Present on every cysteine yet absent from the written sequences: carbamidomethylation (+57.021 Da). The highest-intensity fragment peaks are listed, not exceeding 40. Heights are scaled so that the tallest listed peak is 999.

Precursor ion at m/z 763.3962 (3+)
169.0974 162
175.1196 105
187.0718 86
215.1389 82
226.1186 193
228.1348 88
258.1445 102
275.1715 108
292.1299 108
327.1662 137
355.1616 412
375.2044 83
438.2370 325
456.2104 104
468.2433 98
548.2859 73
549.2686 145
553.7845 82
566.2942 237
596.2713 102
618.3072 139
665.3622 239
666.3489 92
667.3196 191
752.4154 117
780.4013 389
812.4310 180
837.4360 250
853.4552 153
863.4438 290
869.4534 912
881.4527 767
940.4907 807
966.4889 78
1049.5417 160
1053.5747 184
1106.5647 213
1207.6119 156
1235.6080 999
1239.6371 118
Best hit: FRYEAITPAGEIAGFVQYQK
Est. probability: 99%
Modifications: none; Chemical formula: C107H158N26O30; Precursor mass error: +1.3 ppm; Matched intensity: 91%; Bond coverage: 13 of 19; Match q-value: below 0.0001; Protein match: N-acetyltransferase domain-containing protein (FRAAL0707, Q0RSS9); Protein's organism: Frankia alni; Precursor neutral mass: 2287.167 Da; Stretches of unproven order: F1-A5, P8-A9, Q19-K20
Ion assignments:
169.0974 → int PA
187.0718 → int GE
215.1389 → int IT
226.1186 → int PAG
228.1348 → int VQ
258.1445 → y2-17
275.1715 → y2
292.1299 → int QY
327.1662 → int TPAG
355.1616 → int PAGE
375.2044 → int FVQ
438.2370 → y3
468.2433 → int PAGEI
548.2859 → y4-18
549.2686 → y4-17
553.7845 → b10^2
566.2942 → y4
618.3072 → b11^2
665.3622 → y5
667.3196 → b5
780.4013 → b6
812.4310 → y6
853.4552 → a7
863.4438 → b7-18
869.4534 → y7
881.4527 → b7
940.4907 → y8
1049.5417 → b9
1053.5747 → y9
1106.5647 → b10
1207.6119 → a11
1235.6080 → b11
1239.6371 → y11

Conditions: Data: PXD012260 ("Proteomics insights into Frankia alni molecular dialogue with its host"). Organism of origin: Frankia alni ACN14a. Conditions of this sample: strain: ACN14a. Digestion protease: trypsin. The data come from Q Exactive.